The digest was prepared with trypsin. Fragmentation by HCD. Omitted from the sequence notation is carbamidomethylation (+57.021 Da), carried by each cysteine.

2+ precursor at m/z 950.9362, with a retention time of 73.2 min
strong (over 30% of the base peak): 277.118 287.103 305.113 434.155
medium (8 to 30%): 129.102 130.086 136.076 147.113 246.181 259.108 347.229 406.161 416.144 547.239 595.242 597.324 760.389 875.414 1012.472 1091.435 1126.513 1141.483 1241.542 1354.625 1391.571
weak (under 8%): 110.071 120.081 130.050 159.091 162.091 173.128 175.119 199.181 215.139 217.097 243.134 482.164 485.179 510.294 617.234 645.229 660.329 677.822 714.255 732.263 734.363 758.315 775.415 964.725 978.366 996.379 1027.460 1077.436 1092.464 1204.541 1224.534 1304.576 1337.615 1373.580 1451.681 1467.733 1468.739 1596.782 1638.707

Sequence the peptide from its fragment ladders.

Neutral mass 1899.858 Da (precursor m/z 950.9362, 2+).

y-ion ladder, read starting at the C-terminus, from H2O plus a proton (19.018):
y1 147.113: +128.095 = K
y2 246.181: +99.068 = V
y3 347.229: +101.048 = T
y4 510.294: +163.065 = Y
y5 597.324: +87.030 = S
y6 760.389: +163.065 = Y
y7 875.414: +115.025 = D
y8 1012.472: +137.058 = H
y9 1126.513: +114.041 = N
y10 1241.542: +115.029 = D
y11 1354.625: +113.083 = L/I
MH+ exceeds the last y ion by 546.24, corresponding to a stretch that the mass alone does not identify

b series (read from the N-terminus; start 1.007, a proton):
b? 305.113: +304.106 = a stretch that the mass alone does not identify
b? 434.155: +129.042 = E
b? 547.239: +113.084 = L/I
b? 660.329: +113.090 = L/I
b? 1141.483: +481.154 = a stretch that the mass alone does not identify
b? 1391.571: +250.088 = a gap (could be S + Y, in either order)

Sequence with mass gaps: [gap 304.106]ELLDNHDYSYTVK. Any L could be I.

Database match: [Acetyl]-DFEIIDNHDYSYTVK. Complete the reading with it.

304.106 Da is [Acetyl]-DF, whose residues add up to 304.106.
Whole peptide: calculated 1899.853 Da, measured 1899.858.

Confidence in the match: 0.99
Explained peaks:
mz,ion
110.071,H immonium
120.081,F immonium
129.102,y1-H2O
130.050,a1
130.086,y1-NH3
136.076,Y immonium
147.113,y1
215.139,internal EI-CO
243.134,internal EI
246.181,y2
277.118,a2
287.103,b2-H2O
305.113,b2
347.229,y3
406.161,a3
416.144,b3-H2O
434.155,b3
482.164,internal DNHD
510.294,y4
547.239,b4
597.324,y5
660.329,b5
677.822,y11++
734.363,y12++
760.389,y6
875.414,y7
1012.472,y8
1126.513,y9
1141.483,b9
1241.542,y10
1354.625,y11
1391.571,b11